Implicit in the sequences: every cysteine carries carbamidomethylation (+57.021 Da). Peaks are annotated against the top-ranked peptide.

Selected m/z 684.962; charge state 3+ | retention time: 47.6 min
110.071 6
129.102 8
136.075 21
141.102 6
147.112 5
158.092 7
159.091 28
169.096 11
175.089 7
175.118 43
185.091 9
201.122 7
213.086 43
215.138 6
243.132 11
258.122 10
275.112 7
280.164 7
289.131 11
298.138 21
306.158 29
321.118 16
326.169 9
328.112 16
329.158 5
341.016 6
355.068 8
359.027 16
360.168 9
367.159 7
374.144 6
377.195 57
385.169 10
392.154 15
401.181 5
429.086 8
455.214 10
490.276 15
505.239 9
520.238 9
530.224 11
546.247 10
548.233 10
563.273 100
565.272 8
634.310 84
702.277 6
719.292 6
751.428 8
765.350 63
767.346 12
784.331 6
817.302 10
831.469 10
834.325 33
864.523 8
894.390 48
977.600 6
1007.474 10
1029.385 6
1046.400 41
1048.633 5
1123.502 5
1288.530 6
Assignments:
- y1, 175.118
- y2, 306.158
- y3, 377.195
- y4, 563.273
- y5, 634.310
- y6, 765.350
- y7, 894.390
- y8, 1007.474
- b2, 169.096
- b3, 298.138
- b4, 385.169
- b5, 548.233
- b7, 719.292
- b8, 834.325
- b10, 1046.400
- b12, 1288.530
- y1-NH3, 158.092
- y2-NH3, 289.131
- y3-NH3, 360.168
- y4-NH3, 546.247
- b4-H2O, 367.159
- b5-H2O, 530.224
- b8-NH3, 817.302
- a2, 141.102
- a5, 520.238
- internal DP-CO, 185.091
- internal DP, 213.086
- internal IE-CO, 215.138
- internal IE, 243.132
- internal AW, 258.122
- internal PDI, 326.169
- internal DPD, 328.112
- internal AWA, 329.158
- internal PDIE, 455.214
- imm(Y), 136.075
- imm(W), 159.091
Leading candidate: PAESYGNDPDIEMAWAMR [very strong, 99%]
Calculated mass: 2051.8717 Da; Matched intensity: 78%; Organism: Homo sapiens; Measured neutral mass: 2051.864 Da; Residues whose order the peaks leave open: P1-A2, G6-N7, P9-D10

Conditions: Species sampled: Homo sapiens. The spectra were recorded with HCD fragmentation.